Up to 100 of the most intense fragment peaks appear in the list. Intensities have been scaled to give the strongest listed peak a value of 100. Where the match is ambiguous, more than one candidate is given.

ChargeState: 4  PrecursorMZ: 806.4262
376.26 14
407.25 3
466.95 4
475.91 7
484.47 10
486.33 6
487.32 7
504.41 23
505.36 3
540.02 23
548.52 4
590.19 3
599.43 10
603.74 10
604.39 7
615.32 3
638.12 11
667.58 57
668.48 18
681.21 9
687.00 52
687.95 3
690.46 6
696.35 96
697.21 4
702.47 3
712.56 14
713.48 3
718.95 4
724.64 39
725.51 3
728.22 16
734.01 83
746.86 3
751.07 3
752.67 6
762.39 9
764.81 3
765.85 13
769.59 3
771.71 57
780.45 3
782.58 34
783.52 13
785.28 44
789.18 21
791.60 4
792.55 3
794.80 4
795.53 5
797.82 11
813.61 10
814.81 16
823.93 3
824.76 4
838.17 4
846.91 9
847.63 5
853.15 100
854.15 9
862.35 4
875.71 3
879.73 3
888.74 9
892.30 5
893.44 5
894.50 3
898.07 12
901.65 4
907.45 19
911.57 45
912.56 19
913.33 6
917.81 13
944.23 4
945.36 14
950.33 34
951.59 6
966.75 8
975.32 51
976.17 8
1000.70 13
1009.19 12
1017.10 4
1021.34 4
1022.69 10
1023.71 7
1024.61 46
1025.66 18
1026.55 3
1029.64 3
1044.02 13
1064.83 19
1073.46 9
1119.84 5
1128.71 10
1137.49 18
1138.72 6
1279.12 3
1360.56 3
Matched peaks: y1 376.26, y2 504.41, y3 667.58, y4 782.58, y5 911.57, y6 1024.61, y8^2 638.12, y11^2 823.93, y12^2 888.74, y13^2 945.36, y14^2 1009.19, y15^2 1073.46, b2 486.33, b3 599.43, b4 712.56, b5 813.61, b7^2 540.02, b10^2 724.64, b11^2 789.18, b13^2 917.81, b14^2 975.32, b15^2 1044.02, b15^3 696.35, b16^3 734.01, b17^3 771.71, b19^3 853.15, b5-H2O 795.53, b20^3 or y20-H2O^3 907.45, y16^2 or y7 1137.49, y2 iso1 505.36, y3 iso1 668.48, b4 iso1 713.48, y4 iso1 783.52, y5 iso1 912.56, y6 iso1 1025.66
Peptide: (tmt)-QQILTHQQQLEEQDHLLEDYQK(tmt)
How sure: 99%
Modified residues: a TMT 6/10/11-plex tag on the N-terminus and a TMT 6/10/11-plex tag on K22
Molecular formula: C135[13C]8H226N36[15N]2O46
Calculated mass: 3221.6723 Da
Precursor mass error: +1.1 ppm
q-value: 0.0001
Protein match: A-kinase anchor protein 9 (AKAP9, Q99996)
Position in protein: 268-289
Organism: Homo sapiens
Neutral mass: 3221.676 Da

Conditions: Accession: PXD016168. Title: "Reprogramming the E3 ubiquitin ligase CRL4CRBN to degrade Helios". The sample under study is from Homo sapiens. Conditions of this sample: run type: fraction series; strain: Jurkat; material: cells; health: T-cell acute lymphoblastic leukemia cell line; time: 4 hours; tmt channels: vehicle (DMSO) x3, ALV1 1 µM, ALV2 1 µM; fraction: 17. Protein digestion was performed with trypsin. Instrument: Orbitrap Fusion Lumos, CID. Low-resolution MS/MS; allow 0.5 m/z on fragment masses.